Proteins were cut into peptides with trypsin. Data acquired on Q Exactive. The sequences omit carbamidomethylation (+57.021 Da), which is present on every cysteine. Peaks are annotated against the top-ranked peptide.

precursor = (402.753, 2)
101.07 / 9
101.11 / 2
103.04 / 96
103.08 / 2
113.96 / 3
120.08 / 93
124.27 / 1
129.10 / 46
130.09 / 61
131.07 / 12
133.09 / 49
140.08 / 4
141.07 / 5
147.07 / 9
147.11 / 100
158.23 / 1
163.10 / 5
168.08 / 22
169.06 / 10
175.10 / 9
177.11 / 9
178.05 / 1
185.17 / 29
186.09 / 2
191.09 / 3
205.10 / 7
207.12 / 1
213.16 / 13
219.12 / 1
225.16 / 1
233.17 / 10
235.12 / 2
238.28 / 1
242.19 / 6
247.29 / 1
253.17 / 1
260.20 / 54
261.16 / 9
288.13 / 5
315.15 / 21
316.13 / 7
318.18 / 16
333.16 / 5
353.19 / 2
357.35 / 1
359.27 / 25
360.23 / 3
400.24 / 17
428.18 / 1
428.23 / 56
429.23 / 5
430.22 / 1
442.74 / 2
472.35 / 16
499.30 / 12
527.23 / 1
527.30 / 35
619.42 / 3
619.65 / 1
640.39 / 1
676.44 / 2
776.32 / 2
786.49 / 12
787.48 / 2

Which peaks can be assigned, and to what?
147.11 → y1
260.20 → y2
359.27 → y3
472.35 → y4
619.42 → y5
676.44 → y6
186.09 → b2
333.16 → b3
129.10 → y1-18
130.09 → y1-17
242.19 → y2-18
168.08 → b2-18
169.06 → b2-17
315.15 → b3-18
316.13 → b3-17
428.23 → b4-18
527.30 → b5-18
640.39 → b6-18
101.07 → a1
185.17 → internal LV-28
205.10 → internal GF
213.16 → internal LV
233.17 → internal FL-28
261.16 → internal FL
318.18 → internal GFL
360.23 → internal FLV
101.11 → imm. K
120.08 → imm. F

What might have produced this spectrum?
QGFLVIK [0.99]

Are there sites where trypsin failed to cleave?
None.

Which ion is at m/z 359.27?
The peak at m/z 359.27 belongs to y3, i.e. the last 3 residues (VIK), charge 1+.

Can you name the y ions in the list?
y1, y2, y3, y4, y5 and y6.